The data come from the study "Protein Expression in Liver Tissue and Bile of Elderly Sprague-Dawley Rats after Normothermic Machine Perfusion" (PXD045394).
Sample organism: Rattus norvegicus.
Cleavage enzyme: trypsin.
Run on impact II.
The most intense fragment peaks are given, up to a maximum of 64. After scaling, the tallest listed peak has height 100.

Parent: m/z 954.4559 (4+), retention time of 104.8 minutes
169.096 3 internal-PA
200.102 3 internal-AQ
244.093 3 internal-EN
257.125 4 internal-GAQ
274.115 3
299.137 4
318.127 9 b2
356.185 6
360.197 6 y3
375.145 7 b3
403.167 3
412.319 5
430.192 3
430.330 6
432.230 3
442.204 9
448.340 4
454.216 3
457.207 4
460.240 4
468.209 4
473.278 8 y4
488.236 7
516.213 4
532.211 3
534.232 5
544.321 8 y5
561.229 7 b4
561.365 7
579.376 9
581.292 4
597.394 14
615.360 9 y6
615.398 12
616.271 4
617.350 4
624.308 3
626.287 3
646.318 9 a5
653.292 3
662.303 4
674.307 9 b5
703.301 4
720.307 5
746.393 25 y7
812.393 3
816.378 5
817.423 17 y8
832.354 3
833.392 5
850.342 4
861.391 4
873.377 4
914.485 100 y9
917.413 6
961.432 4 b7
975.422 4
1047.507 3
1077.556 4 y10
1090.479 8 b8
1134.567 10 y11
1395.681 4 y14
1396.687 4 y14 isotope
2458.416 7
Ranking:
1) MWGWLWTEAGAQYELENALGIGGFGYPAMAAINAR, 90%
Modifications: none | Calculated monoisotopic mass: 3813.8072 Da | Precursor mass error: -3.3 ppm | Bonds covered: 16 of 34 | Precursor neutral mass: 3813.794 Da | Order not fixed by the main ion series: M1-W2, W6-T7, A9-I21, G22-F24, N33-R35